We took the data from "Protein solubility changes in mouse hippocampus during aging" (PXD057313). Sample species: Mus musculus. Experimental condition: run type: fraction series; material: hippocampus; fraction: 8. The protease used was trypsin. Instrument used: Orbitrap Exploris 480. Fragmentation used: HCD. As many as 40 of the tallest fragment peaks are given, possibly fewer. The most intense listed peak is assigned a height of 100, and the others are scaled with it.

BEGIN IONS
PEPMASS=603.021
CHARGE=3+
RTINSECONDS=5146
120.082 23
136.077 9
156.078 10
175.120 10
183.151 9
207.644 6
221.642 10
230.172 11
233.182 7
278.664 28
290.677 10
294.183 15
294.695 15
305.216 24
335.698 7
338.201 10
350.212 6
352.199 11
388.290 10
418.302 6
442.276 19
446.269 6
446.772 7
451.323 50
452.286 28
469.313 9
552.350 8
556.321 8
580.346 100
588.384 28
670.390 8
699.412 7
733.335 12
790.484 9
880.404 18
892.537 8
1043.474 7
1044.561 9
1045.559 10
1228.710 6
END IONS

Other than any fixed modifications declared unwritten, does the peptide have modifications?
Yes, a TMTpro tag on the N-terminus and a TMTpro tag on K10.

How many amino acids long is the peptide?
Its length is 10 residues.

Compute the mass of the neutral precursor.
It comes to 1806.041 Da, via (m/z − 1.00728) × 3.

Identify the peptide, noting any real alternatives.
[TMTpro]-FQPLTAEQHK[TMTpro]
Probability correct: 0.99

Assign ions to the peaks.
* 580.35 = b2+
* 451.32 = y1+
* 588.38 = y2+
* 452.29 = b1+
* 305.22 = tag ion
* 120.08 = Imm-F
* 294.70 = y2++
* 790.48 = b4+
* 552.35 = a2+
* 699.41 = y3-NH3+
* 350.21 = y3-NH3++

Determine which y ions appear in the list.
y1 and y2.